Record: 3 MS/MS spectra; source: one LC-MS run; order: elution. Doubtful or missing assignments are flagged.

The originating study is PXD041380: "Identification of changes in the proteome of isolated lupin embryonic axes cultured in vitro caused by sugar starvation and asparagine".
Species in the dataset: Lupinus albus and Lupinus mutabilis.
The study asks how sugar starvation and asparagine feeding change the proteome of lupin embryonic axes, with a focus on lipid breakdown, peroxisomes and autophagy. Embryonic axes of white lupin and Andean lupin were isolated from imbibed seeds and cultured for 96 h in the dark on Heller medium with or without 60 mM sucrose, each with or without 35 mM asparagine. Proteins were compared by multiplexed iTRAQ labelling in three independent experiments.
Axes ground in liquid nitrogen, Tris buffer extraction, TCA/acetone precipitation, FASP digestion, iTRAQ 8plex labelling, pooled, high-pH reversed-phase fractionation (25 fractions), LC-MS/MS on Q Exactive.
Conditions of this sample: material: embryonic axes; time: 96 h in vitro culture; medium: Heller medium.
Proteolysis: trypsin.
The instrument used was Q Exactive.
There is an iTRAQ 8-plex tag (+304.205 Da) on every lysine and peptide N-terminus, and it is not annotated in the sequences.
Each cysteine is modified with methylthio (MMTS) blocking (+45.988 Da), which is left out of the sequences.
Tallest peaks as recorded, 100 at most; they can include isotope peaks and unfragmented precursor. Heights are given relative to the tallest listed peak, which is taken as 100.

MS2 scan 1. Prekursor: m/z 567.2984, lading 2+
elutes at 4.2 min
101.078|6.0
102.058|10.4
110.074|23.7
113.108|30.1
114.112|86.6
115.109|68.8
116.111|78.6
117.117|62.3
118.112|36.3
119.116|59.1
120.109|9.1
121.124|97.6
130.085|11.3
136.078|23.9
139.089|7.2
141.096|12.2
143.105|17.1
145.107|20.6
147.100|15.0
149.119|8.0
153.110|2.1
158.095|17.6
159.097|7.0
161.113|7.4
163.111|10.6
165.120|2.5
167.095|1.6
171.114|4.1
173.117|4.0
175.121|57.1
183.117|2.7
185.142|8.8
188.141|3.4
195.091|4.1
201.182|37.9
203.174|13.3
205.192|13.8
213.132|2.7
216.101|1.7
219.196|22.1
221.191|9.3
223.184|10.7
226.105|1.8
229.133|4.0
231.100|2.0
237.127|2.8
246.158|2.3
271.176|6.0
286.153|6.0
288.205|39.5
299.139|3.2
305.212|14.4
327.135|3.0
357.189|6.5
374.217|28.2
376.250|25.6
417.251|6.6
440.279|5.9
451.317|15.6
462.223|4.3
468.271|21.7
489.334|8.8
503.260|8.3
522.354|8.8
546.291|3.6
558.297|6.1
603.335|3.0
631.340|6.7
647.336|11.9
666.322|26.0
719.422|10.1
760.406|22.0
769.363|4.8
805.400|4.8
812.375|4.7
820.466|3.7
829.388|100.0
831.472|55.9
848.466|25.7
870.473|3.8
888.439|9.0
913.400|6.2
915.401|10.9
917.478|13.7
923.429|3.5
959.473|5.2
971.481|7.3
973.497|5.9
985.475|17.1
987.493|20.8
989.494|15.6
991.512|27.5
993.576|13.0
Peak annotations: y1 (175.121); y2 (246.158); y4 (374.217); y5 (503.260); y6 (666.322); b1 (468.271); b2 (631.340); b5 (888.439); b6 (959.473); y1-NH3 (158.095); y2-NH3 (229.133); y3-NH3 (286.153); y4-NH3 (357.189); a1 (440.279); a2 (603.335); prec-H2O(2+) (558.297); imm(Y) (136.078); cleaved tag (305.212); tag reporter (113.108); tag reporter (114.112); tag reporter (115.109); tag reporter (116.111); tag reporter (117.117); tag reporter (118.112); tag reporter (119.116); tag reporter (120.109)
Match: YYEAGAR (prob. 0.95)
Mods: only the fixed ones; Precursor mass error: +0.2 ppm; Explained intensity: 43%; Backbone bonds with an ion: 5 of 6

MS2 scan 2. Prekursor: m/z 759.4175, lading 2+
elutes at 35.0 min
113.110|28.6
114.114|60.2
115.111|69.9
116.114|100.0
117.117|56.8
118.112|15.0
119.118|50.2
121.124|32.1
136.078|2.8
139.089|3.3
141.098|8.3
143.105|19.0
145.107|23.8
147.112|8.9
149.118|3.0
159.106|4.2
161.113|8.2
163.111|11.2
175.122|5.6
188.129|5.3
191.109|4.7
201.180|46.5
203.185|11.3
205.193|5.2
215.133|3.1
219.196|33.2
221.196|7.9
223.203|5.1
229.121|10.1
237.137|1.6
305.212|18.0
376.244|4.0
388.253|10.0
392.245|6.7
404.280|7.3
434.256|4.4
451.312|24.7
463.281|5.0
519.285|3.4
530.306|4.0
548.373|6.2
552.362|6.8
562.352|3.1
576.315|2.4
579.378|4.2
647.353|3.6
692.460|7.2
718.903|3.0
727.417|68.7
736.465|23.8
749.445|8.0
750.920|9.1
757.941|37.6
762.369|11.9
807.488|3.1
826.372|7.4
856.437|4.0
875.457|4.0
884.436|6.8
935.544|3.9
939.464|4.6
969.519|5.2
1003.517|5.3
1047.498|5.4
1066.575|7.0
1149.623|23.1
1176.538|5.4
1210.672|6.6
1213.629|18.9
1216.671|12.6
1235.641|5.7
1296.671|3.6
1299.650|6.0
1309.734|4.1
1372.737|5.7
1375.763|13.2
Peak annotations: y1 (451.312); y2 (579.378); y3 (692.460); y4 (807.488); y5 (935.544); y6 (1066.575); b4 (826.372); b5 (939.464); y2-NH3 (562.352); b5-CH4SO (875.457); b6-CH4SO (1003.517); prec-CH4SO(2+) (727.417); cleaved tag (305.212); tag reporter (113.110); tag reporter (114.114); tag reporter (115.111); tag reporter (116.114); tag reporter (117.117); tag reporter (118.112); tag reporter (119.118)
Match: M(ox)MQDIQK (prob. 0.80) or MM(ox)QDIQK (prob. 0.10)
The doubt is over which residue is modified.

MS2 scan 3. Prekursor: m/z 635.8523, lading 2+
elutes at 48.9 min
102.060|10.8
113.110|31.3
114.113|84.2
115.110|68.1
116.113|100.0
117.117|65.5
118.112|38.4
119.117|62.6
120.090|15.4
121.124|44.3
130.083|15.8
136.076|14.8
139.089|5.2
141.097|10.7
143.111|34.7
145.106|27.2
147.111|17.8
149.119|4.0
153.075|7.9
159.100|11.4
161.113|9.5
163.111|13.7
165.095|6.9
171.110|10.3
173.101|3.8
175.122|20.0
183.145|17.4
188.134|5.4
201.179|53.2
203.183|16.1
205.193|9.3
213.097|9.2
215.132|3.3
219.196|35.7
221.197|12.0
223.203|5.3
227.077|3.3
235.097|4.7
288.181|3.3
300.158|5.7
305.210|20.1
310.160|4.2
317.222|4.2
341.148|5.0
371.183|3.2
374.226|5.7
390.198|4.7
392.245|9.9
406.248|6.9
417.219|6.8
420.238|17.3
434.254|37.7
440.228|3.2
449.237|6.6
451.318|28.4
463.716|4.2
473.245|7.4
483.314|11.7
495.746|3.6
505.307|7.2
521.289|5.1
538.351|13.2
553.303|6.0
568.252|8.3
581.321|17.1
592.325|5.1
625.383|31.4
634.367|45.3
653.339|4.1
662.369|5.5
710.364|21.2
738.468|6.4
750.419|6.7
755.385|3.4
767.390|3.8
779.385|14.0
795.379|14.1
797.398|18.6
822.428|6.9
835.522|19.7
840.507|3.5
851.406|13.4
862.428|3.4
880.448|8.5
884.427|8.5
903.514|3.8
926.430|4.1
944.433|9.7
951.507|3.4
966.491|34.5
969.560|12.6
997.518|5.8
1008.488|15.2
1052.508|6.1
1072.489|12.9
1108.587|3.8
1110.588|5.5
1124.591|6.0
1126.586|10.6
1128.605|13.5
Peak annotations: y1 (175.122); y6 (750.419); y7(2+) (440.228); b1 (392.245); b2 (521.289); b3 (592.325); b4 (755.385); b5 (884.427); b6 (997.518); y7-NH3 (862.428); imm(Y) (136.076); tag reporter (113.110); tag reporter (114.113); tag reporter (115.110); tag reporter (116.113); tag reporter (117.117); tag reporter (118.112); tag reporter (119.117)
Match: SEAYELVR (prob. 0.90)
Mods: only the fixed ones; Precursor mass error: +2.3 ppm; Explained intensity: 34%; Backbone bonds with an ion: 7 of 7
Probably mixed in: EFESM(ox)QPLSSK [z=3] - y1 (451.318); y2 (538.351); b2 (581.321); y3 (625.383); b3 (710.364); y4 (738.468); b4 (797.398); y5 (835.522); b5 (944.433); b6 (1072.489)